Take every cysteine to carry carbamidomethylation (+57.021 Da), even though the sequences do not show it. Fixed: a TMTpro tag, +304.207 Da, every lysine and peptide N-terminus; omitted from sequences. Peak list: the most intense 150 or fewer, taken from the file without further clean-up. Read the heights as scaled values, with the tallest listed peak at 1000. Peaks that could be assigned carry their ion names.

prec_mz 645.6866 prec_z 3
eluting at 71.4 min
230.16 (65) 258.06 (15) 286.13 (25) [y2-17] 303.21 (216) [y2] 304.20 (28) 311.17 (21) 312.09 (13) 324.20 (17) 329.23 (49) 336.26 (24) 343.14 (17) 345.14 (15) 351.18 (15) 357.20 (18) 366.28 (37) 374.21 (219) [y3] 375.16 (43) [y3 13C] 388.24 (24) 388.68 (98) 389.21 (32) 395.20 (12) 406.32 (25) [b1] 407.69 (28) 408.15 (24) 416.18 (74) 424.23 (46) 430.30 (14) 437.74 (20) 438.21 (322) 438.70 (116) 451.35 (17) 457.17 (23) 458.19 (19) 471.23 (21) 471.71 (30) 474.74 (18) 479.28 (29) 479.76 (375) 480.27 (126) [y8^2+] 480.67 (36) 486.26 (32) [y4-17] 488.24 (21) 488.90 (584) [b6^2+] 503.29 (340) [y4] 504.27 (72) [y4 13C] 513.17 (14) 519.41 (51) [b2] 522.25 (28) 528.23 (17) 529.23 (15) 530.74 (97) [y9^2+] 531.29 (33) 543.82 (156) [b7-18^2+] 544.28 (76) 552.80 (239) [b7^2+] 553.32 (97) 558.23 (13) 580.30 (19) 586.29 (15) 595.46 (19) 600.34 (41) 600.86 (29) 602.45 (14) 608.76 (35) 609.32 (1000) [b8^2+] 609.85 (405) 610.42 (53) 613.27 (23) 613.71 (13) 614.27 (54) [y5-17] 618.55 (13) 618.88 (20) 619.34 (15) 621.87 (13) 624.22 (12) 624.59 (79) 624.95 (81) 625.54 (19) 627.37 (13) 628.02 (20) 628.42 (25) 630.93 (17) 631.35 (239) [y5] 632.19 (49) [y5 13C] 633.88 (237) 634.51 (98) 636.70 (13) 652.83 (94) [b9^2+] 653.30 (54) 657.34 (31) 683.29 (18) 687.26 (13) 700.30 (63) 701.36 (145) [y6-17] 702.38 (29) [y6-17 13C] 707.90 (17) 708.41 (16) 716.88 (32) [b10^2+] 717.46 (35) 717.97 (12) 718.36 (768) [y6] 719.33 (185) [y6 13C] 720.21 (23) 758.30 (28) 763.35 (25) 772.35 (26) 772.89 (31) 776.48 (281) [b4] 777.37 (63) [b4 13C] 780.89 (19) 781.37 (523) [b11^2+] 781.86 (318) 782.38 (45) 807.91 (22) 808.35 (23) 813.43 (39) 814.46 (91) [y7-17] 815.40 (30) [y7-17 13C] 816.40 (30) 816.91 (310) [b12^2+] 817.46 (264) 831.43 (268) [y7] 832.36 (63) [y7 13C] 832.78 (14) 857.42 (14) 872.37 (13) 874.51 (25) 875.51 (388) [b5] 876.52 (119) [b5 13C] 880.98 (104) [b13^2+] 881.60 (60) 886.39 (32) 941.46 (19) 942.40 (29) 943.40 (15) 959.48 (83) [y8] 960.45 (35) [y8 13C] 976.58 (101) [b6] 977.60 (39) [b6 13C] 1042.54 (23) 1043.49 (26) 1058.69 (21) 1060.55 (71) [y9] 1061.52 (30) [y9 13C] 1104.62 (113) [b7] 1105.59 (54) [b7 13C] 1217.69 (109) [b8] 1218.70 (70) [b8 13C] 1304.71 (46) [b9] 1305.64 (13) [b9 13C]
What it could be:
  TLQEVTQLSQEAQR (0.99)
Modified residues: only the fixed ones; Calculated mass: 1934.0394 Da; Precursor error: -0.7 ppm; Explained intensity: 62%; Bonds covered: 12 of 13; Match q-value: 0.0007; Protein: Trifunctional enzyme subunit alpha, mitochondrial (HADHA, P40939); Observed mass: 1934.038 Da; Order taken from the database: Q3-E4

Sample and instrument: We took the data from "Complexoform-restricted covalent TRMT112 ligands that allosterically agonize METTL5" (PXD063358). The sample was taken from Homo sapiens. Recorded for this sample: strain: Ramos; material: cells; extract: streptavidin enrichment of probe-labelled proteins (protein-directed ABPP); method: TMT multiplex, MS3, Orbitrap; multiplexed conditions: DMSO or competitors FWG-1A, FWG-1B, FWG-2A, FWG-2B (50 µM, 3 h) followed by alkyne probes FWG-3A, FWG-3B, FWG-4A, FWG-4B (10 µM, 1 h); fraction: 06. The protein sample was treated with trypsin for digestion. MS2 fragmentation method: CID. The fragment scans are low resolution (about ±0.5 m/z).